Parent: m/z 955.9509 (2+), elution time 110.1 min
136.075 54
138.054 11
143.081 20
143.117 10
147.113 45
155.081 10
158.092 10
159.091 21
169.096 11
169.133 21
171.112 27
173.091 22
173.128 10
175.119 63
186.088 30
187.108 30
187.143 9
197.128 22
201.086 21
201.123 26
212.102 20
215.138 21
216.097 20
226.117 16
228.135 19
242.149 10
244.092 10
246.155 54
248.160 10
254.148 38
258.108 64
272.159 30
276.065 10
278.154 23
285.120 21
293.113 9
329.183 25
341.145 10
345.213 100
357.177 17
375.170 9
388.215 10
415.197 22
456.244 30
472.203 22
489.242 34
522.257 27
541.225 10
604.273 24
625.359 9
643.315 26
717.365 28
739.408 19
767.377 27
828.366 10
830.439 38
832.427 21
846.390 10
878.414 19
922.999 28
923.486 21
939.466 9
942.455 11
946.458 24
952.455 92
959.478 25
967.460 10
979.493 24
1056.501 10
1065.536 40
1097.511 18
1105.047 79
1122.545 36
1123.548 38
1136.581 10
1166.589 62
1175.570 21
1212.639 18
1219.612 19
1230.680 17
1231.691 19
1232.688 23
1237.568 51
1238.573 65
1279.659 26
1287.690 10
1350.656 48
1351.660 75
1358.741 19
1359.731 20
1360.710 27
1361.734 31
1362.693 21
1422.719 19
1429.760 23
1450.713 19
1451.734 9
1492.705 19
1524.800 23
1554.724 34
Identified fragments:
mz,ion
147.113,y1
248.160,y2
345.213,y3
767.377,y6
952.455,y8
1065.536,y9
1166.589,y10
1279.659,y11
1554.724,y13
143.081,b2
258.108,b3
357.177,b4
472.203,b5
456.244,y4-NH3
878.414,y7-NH3
329.183,a4
254.148,int. TLG-H2O
272.159,int. TLG
375.170,int. C(cam)LT
136.075,immonium Y
Candidates:
#1 AADVDC(cam)LTLGQYMQPTK	0.99
Modifications: carbamidomethylation on C6
Elemental formula: C81H131N21O28S2
Theoretical neutral mass: 1909.8914 Da
Share of listed intensity explained: 30%
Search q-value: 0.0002
Organism: Mus musculus
Stretches of unproven order: G10-Q11, Y12-Q14
Probably co-isolated: AEDGSVIDYELIDQDAR (2+, m/z 954.95): y1 175.119, b2 201.086, y2 246.155, y4 489.242, y7 830.439, y8 959.478, y9 1122.545, y10 1237.568, y11 1350.656

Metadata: Sample organism: Mus musculus. The sample: genotype: wild type. The proteins were cleaved with trypsin. Precursors were fragmented using HCD; instrument: Q Exactive Plus.